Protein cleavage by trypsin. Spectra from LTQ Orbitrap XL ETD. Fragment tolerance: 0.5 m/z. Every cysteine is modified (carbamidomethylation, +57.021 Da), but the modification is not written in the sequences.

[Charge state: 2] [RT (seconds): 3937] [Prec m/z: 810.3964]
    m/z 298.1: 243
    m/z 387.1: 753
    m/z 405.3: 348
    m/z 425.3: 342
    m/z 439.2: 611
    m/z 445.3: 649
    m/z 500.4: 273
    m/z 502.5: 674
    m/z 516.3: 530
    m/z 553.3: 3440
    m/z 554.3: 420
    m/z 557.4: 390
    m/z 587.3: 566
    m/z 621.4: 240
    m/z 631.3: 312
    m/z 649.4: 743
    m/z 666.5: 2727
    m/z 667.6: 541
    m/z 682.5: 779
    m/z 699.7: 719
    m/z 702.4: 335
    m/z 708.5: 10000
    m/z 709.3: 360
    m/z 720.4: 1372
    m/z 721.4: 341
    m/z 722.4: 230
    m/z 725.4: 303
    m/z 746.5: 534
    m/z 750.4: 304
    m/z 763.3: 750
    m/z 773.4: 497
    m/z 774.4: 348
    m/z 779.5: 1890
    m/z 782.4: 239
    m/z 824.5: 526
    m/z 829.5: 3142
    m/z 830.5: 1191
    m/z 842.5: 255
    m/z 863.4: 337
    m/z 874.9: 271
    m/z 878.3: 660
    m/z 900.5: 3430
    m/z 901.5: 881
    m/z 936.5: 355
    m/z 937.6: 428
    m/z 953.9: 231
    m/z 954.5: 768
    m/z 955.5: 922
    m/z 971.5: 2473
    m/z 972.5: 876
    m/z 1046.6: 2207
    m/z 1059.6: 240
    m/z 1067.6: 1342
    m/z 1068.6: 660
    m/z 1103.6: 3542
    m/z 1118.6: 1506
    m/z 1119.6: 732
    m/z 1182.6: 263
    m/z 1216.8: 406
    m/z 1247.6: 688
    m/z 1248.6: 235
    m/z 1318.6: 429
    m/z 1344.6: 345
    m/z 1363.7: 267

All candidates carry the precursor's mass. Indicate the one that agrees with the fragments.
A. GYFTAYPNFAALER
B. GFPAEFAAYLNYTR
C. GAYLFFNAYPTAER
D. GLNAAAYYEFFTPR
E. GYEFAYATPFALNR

Option: B; peptide: GFPAEFAAYLNYTR. The number of matched b and y ions is 1 for A, 17 for B, 5 for C, 6 for D and 2 for E.

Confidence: 99%
Peak identities:
- 439.2: y3
- 553.3: y4
- 666.5: y5
- 829.5: y6
- 900.5: y7
- 971.5: y8
- 1118.6: y9
- 1247.6: y10
- 1318.6: y11
- 708.5: y12 2+
- 720.4: b7
- 1067.6: b10
- 1344.6: b12
- 631.3: b6-H2O
- 702.4: b7-H2O
- 773.4: b8-H2O
- 936.5: b9-H2O
- 621.4: a6
- 554.3: y4 iso1
- 667.6: y5 iso1
- 721.4: b7 iso1
- 830.5: y6 iso1
- 901.5: y7 iso1
- 972.5: y8 iso1
- 1068.6: b10 iso1
- 1119.6: y9 iso1
- 1248.6: y10 iso1